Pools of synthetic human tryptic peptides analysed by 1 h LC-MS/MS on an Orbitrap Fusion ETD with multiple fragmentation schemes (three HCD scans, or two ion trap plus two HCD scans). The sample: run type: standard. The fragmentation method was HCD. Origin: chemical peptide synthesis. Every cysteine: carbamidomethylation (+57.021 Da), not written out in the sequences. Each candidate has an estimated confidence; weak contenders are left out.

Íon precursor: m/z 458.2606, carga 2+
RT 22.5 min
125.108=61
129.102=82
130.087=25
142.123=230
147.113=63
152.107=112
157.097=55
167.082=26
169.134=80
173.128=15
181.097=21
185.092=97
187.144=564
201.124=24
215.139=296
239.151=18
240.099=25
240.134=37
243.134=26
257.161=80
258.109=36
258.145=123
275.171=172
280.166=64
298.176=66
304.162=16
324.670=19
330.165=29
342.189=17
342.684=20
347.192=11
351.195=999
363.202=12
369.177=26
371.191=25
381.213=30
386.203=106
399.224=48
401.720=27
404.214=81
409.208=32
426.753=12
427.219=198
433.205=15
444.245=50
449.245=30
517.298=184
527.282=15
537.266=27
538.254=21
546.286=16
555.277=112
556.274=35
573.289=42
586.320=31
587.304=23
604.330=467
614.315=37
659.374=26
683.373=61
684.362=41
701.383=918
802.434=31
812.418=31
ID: LTPSLEQK, probability 99%
Modified residues: none
Formula: C40H70N10O14
Monoisotopic mass: 914.5073 Da
Mass error: -0.7 ppm
Cleavages seen: 7 of 7
Measured neutral mass: 914.507 Da
Order not fixed by the main ion series: none
Annotation: 129.10 y1-H2O, 130.09 y1-NH3, 147.11 y1, 157.10 internal-PS-CO, 167.08 internal-PS-H2O, 173.13 internal-SL-CO, 185.09 internal-PS, 187.14 a2, 201.12 internal-SL, 215.14 b2, 240.10 internal-EQ-H2O, 243.13 internal-LE, 257.16 y2-H2O, 258.11 internal-EQ, 258.15 y2-NH3, 275.17 y2, 280.17 internal-PSL-H2O, 298.18 internal-PSL, 330.17 internal-SLE, 342.19 y6-H2O²⁺, 342.68 y6-NH3²⁺, 351.20 y6²⁺, 371.19 internal-LEQ, 381.21 b4-H2O, 386.20 y3-H2O, 399.22 b4, 401.72 y7²⁺, 404.21 y3, 427.22 internal-PSLE, 517.30 y4, 555.28 internal-PSLEQ, 586.32 y5-H2O, 587.30 y5-NH3, 604.33 y5, 683.37 y6-H2O, 684.36 y6-NH3, 701.38 y6, 802.43 y7